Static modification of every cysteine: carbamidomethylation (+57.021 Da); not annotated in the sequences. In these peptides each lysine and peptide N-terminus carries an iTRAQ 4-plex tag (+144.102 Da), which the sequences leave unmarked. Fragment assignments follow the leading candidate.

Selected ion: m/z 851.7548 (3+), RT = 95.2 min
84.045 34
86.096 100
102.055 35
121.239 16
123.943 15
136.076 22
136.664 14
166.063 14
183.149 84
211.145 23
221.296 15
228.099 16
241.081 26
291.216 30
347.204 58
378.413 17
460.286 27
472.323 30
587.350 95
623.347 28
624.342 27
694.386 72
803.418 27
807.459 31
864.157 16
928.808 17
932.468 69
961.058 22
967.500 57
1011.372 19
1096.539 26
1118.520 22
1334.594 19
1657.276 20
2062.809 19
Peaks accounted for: 347.204 = y(3) +TAR; 460.286 = y(4) +L; 623.347 = y(5) +Y; 694.386 = y(6) +A; 807.459 = y(7) +L; 967.500 = y(8) +C; 1096.539 = y(9) +E; 472.323 = b(3) +LTL; 587.350 = b(4) +D; 803.418 = b(6) +SE; 932.468 = b(7) +E; 1118.520 = b(9) +EG; 183.149 = int PL-CO; 211.145 = int PL; 84.045 = imm(E-H2O); 86.096 = imm(L/I); 102.055 = imm(E); 136.076 = imm(Y)
Rank 1: LTLDSEEEGPLEECLAYLTAR
Conf.: very high, 99%
Calculated monoisotopic mass: 2552.2438 Da | Explained intensity: 72% | Backbone bonds with an ion: 12 of 20 | Neutral mass: 2552.243 Da

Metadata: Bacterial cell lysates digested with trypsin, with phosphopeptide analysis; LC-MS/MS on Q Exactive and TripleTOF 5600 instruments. Digestion was done with trypsin.